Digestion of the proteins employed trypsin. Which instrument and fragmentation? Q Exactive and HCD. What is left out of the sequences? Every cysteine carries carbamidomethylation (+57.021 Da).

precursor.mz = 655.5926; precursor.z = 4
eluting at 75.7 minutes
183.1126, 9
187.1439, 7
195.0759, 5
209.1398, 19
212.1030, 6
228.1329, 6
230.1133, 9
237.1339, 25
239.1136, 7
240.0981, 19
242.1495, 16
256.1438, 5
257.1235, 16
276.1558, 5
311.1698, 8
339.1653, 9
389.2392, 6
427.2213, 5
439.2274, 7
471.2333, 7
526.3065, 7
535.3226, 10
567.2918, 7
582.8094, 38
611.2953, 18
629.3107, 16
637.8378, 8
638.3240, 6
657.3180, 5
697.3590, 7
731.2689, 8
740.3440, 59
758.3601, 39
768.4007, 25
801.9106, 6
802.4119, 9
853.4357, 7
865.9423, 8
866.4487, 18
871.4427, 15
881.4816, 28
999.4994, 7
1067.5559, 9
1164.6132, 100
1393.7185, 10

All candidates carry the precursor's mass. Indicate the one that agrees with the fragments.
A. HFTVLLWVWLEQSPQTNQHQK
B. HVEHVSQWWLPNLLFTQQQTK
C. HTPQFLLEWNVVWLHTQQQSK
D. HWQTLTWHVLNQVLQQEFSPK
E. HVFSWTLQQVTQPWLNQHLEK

Answer: E

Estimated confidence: 99%
Peak labels: 1164.6132 (y9) | 740.3440 (b6-H2O) | 758.3601 (b6) | 582.8094 (y9++) | 881.4816 (y7) | 768.4007 (y6) | 237.1339 (b2) | 209.1398 (a2) | 866.4487 (y14-NH3++) | 242.1495 (int(LQ)) | 257.1235 (int(QQ)) | 871.4427 (b7) | 1393.7185 (y11) | 230.1133 (int(TQ)) | 802.4119 (y13-NH3++) | 1067.5559 (y8) | 637.8378 (y10-H2O++) | 865.9423 (y14-H2O++) | 471.2333 (b4) | 697.3590 (y11++) | 853.4357 (b7-H2O) | 999.4994 (b8) | 212.1030 (int(TQ-H2O)) | 389.2392 (y3) | 638.3240 (y10-NH3++) | 228.1329 (int(QV)) | 657.3180 (b5) | 427.2213 (b7-H2O++) | 276.1558 (y2)